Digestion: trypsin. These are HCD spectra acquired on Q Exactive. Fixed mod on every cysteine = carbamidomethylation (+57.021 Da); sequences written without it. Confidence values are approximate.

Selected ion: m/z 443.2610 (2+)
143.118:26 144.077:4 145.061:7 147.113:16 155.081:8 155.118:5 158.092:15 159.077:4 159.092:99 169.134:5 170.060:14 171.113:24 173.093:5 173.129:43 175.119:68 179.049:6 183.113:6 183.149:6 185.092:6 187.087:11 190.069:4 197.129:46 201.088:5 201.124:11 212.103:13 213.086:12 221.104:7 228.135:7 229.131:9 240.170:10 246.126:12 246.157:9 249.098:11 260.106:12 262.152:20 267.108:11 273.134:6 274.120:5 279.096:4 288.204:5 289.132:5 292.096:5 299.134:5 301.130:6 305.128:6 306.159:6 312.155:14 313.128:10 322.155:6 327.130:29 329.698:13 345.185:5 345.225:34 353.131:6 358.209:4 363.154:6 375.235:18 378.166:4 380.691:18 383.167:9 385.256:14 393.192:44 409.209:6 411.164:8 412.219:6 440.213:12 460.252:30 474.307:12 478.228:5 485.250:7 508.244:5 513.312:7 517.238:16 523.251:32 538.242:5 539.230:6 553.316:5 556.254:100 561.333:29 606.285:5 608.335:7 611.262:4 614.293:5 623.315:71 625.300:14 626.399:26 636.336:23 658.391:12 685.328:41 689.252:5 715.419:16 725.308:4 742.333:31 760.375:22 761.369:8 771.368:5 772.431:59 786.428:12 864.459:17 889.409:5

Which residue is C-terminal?
Arginine, written R.

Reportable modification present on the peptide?
Nope.

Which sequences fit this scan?
LGGPSVSLR
Match probability: 0.99

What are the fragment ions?
y1 (175.12), y2 (288.20), y3 (375.24), y4 (474.31), y5 (561.33), y6 (658.39), y6^2+ (329.70), y7 (715.42), y7^2+ (358.21), y8 (772.43), b2 (171.11), b3 (228.14), b5 (412.22), y1-17 (158.09), a2 (143.12), GGP internal (212.10), GGPS internal (299.13)

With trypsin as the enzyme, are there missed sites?
The peptide contains none.

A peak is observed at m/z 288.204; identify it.
m/z: 288.204 | Ion: y2 | Description: the last 2 residues (LR), charge 1+

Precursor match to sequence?
Error -0.6 ppm vs. calculated m/z 443.2613.